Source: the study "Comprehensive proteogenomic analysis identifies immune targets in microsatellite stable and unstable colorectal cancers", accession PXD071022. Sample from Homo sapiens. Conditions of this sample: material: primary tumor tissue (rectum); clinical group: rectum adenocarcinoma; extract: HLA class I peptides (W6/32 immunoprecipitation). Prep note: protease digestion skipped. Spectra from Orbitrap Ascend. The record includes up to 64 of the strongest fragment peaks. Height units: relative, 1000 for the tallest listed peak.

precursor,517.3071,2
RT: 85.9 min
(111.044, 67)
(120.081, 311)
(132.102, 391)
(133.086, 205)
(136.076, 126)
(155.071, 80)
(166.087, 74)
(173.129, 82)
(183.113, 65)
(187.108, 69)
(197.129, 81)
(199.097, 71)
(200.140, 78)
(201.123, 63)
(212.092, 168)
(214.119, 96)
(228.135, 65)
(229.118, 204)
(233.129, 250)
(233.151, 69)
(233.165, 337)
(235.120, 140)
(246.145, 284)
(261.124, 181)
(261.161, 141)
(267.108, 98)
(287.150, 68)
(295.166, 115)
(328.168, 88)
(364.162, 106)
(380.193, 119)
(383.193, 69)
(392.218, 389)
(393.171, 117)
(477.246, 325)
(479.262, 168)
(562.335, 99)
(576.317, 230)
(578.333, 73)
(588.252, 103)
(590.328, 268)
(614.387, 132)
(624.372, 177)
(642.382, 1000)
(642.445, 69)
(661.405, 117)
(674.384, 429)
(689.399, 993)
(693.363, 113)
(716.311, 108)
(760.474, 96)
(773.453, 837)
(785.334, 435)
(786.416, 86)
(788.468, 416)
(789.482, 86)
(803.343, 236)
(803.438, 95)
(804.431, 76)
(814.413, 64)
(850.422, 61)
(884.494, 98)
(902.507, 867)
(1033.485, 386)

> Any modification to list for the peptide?
Nope.

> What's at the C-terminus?
That is leucine or isoleucine (L/I).

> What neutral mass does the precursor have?
Result 1032.600 Da; calc: (m/z − 1.00728) × 2.

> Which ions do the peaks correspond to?
132.10 y1, 228.14 y2-H2O, 229.12 y2-NH3, 246.15 y2, 364.16 internal PHE, 380.19 internal HEI, 477.25 b4, 479.26 internal HEIV, 562.34 a5, 576.32 internal PHEIV, 590.33 b5, 661.41 a6, 689.40 b6, 760.47 a7, 788.47 b7, 884.49 b8-H2O, 902.51 b8

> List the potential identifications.
1. LPHEIVVNL, very strong, 99%

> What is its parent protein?
Midasin (MDN1, Q9NU22), residues 2679 to 2687.

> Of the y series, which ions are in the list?
y1 and y2.

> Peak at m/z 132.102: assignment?
The identity of the m/z 132.102 peak is y1: the last residue (L), charge 1+.